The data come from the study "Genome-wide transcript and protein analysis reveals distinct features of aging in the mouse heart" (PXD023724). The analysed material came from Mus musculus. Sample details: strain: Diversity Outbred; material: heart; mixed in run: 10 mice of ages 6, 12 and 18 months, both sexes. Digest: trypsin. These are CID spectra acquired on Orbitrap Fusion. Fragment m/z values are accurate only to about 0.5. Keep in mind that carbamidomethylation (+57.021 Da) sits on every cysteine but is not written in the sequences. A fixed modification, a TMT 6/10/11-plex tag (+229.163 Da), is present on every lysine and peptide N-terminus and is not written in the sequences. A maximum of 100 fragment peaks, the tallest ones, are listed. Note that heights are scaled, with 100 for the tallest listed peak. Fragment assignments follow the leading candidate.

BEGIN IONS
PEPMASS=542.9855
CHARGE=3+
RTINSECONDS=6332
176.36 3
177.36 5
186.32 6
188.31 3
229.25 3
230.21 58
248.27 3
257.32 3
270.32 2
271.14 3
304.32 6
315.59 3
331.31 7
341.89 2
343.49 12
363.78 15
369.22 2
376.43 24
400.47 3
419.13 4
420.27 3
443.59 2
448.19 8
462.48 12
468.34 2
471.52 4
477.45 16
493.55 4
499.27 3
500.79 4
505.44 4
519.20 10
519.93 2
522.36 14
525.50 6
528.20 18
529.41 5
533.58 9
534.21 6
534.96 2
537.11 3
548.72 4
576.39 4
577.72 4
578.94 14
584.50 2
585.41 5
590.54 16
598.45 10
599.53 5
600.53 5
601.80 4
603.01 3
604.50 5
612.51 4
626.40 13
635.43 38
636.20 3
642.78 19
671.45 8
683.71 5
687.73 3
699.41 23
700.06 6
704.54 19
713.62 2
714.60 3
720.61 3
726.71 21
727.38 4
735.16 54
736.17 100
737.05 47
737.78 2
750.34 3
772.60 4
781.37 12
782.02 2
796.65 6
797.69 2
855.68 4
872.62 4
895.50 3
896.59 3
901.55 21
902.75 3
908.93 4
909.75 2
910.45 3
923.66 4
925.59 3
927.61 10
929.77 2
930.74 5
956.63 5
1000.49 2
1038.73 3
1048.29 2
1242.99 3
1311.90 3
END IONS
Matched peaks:
  376.43 y1 +K
  477.45 y2 +T
  590.54 y3 +L
  704.54 y4 +N
  855.68 y5 +E[Cation:Na]
  956.63 y6 +T
  578.94 y8++ +SL
  642.78 y9++ +Q
  343.49 b1 +L
  471.52 b2 +Q
  671.45 b4 +SL
  772.60 b5 +T
  923.66 b6 +E[Cation:Na]
  462.48 b6++
  519.20 b7++ +N
  626.40 b9++ +LT
Match: LQSLTENLTK with a sodium ion in place of a proton (+21.982 Da) (unlocalised)
Est. probability: 90%
Also possible: none
Source protein: Desmoplakin (Dsp, E9Q557)
Protein positions: 1718-1727
Organism: Mus musculus
Observed mass: 1625.935 Da